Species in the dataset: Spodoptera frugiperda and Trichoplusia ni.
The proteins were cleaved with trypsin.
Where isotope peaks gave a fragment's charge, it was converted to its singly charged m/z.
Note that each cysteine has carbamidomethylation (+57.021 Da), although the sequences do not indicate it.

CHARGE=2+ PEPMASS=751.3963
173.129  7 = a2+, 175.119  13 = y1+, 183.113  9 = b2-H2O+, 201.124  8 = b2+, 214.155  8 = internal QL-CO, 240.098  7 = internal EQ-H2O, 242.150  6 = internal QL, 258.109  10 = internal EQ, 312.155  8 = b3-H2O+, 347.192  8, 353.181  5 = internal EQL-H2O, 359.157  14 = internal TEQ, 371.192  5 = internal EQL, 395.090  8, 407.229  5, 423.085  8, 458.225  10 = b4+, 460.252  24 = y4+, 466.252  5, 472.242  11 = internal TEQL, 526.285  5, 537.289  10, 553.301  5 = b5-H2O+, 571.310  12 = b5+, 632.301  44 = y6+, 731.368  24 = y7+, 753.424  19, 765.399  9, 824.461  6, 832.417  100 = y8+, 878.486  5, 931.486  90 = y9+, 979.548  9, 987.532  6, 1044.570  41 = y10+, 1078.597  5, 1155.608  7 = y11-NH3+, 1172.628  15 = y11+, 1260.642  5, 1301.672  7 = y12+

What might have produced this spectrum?
VTEQLVTVGDAVDR, probability 0.99